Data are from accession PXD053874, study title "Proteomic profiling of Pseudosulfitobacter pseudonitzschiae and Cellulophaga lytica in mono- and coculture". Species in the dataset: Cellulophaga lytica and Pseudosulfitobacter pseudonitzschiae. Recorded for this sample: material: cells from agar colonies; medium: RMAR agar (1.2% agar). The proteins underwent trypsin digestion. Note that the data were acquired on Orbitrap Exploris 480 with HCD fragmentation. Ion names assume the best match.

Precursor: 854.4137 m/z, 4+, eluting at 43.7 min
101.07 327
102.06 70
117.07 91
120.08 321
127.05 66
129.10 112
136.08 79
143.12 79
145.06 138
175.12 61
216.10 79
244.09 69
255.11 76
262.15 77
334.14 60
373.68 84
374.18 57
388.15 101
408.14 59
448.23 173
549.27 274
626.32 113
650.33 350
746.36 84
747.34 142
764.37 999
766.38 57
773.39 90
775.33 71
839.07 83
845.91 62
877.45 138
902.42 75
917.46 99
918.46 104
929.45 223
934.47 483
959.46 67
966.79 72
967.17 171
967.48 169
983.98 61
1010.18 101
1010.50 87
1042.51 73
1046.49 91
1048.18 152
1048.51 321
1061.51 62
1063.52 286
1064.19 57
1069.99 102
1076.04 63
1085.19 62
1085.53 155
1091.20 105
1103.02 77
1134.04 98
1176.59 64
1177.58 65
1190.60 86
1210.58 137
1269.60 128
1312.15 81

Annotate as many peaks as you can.
ion	m/z
y6	764.37
y8	934.47
y5	650.33
Q immonium	101.07
F immonium	120.08
y27+++ iso1	1048.51
y9	1063.52
y4	549.27
y3	448.23
y27+++	1048.18
y6-NH3	747.34
y7	877.45
b2	145.06
y10	1210.58
b23++	1269.60
internal-PKGDDI	626.32
y16++	918.46
y19++	1069.99
b4	388.15
y8-NH3	917.46
y20++	1134.04
a2	117.07
b19++	1046.49
y21++	1190.60
y6-H2O	746.36
y6-H2O++	373.68
Y immonium	136.08
internal-SQ	216.10
b20++	1103.02
y2	262.15
b3-H2O	255.11
b7-H2O	775.33
E immonium	102.06
internal-QD	244.09
b2-H2O	127.05
y17++	983.98
y1	175.12
internal-FEG	334.14
internal-DEY	408.14
y6-NH3++	374.18

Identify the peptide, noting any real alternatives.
{"GSQDEYIELLKGDMPKGDDIFEGINTTWSR": "firm"}